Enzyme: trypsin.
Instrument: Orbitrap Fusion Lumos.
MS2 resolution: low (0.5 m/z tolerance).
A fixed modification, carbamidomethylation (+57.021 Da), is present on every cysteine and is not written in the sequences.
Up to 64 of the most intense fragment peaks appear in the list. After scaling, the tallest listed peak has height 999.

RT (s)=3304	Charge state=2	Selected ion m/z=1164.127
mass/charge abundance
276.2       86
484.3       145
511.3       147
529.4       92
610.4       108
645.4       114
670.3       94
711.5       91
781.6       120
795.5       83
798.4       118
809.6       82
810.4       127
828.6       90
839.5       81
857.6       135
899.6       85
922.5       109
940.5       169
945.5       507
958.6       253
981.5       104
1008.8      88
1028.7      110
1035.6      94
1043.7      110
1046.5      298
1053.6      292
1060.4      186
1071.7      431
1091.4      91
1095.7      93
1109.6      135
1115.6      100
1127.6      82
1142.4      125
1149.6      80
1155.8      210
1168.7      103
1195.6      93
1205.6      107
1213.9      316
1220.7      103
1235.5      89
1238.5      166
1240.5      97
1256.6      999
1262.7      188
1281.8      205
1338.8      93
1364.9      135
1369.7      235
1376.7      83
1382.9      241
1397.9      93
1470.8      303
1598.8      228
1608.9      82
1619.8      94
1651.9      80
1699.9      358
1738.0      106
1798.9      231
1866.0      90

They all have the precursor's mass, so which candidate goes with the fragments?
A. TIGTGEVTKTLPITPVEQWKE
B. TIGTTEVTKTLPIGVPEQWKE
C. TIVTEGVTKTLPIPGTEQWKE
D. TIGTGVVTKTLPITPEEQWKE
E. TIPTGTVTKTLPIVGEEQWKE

Option D: TIGTGVVTKTLPITPEEQWKE.

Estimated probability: 0.99
Interpreted peaks:
276.2: y2 +KE
945.5: y7
1046.5: y8 +T
1256.6: y10 +PI
1369.7: y11 +L
1470.8: y12 +T
1598.8: y13 +K
1699.9: y14 +T
1798.9: y15 +V
1028.7: y18^2 +TGV
529.4: b6
857.6: b9 +VTK
958.6: b10 +T
1071.7: b11 +L
1168.7: b12 +P
1281.8: b13 +I
1382.9: b14 +T
1608.9: b16 +PE
1738.0: b17 +E
1866.0: b18 +Q
511.3: b6-H2O
610.4: b7-H2O
711.5: b8-H2O
839.5: b9-H2O
1053.6: b11-H2O
1364.9: b14-H2O
1043.7: a11